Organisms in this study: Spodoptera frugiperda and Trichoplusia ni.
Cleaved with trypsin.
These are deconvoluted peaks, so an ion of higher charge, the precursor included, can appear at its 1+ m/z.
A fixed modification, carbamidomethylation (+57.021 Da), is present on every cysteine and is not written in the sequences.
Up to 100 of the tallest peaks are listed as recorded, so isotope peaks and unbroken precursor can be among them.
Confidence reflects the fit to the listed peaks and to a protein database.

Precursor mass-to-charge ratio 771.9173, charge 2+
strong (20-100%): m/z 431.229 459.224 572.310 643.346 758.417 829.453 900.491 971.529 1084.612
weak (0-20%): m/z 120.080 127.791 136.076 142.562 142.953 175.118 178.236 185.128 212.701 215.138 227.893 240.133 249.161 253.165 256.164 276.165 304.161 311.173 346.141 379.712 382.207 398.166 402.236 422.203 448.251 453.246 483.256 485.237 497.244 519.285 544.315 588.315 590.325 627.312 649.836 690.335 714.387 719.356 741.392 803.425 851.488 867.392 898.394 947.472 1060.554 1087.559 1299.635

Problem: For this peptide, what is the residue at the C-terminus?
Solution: Arginine (R).

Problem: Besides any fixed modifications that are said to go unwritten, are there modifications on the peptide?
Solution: Yes, cyclisation to pyroglutamate on the N-terminus.

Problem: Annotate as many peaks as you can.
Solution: 175.118 y1; 276.165 y2; 448.251 y4; 519.285 y5; 590.325 y6; 758.417 y8; 379.712 y8(2+); 829.453 y9; 900.491 y10; 971.529 y11; 1084.612 y12; 346.141 b3; 459.224 b4; 572.310 b5; 643.346 b6; 714.387 b7; 431.229 y4-NH3; 741.392 y8-NH3; 544.315 a5; 185.128 int. LA; 240.133 int. AAP; 256.164 int. LAA; 311.173 int. AAAP; 382.207 int. PAAAA; 483.256 int. PAAAAT; 136.076 Imm-Y

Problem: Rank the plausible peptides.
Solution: (pyro)-QAYILAAAPAAAATTR (99%)

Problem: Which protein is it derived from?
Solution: ER membrane protein complex subunit 1 (LOC113496338, A0A7E5VSR4, Trichoplusia ni), residues 758 to 773.

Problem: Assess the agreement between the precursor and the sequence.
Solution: Since the calculated m/z is 771.9174, the error works out to -0.1 ppm.

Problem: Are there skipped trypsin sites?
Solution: Count: 0.